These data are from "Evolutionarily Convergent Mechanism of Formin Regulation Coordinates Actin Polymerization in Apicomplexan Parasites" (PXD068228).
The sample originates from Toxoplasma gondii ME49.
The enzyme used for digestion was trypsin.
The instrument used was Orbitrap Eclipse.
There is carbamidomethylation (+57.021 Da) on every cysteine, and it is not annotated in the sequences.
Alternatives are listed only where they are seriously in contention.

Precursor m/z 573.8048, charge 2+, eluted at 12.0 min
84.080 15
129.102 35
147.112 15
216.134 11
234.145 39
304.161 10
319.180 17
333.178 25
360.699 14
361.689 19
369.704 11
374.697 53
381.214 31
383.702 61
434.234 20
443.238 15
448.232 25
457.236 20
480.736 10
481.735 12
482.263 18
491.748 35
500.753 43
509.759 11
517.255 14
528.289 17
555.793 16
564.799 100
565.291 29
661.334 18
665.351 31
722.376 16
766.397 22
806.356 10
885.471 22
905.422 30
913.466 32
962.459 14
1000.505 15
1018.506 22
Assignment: RQGVSHTFSK - 0.99
Mods: none; Chemical formula: C49H79N17O15; Precursor error: +0.8 ppm; Share of listed intensity explained: 71%; Backbone bonds with an ion: 5 of 9; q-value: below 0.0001; Protein: Aquarius, putative (TGME49_314410, S8G2P7); Species: Toxoplasma gondii; Measured neutral mass: 1145.595 Da; Residues whose order the peaks leave open: R1-S5
Assignments: imm. K-NH3 84.080, y1-H2O 129.102, y1 147.112, y2-H2O 216.134, y2 234.145, b6^2 333.178, b7-H2O^2 374.697, y3 381.214, b7^2 383.702, b8-H2O^2 448.232, b8^2 457.236, y4 482.263, b9-H2O^2 491.748, b9^2 500.753, b5 528.289, precursor-H2O^2 564.799, precursor-NH3^2 565.291, b6 665.351, b7 766.397, a8 885.471, b8 913.466, b9 1000.505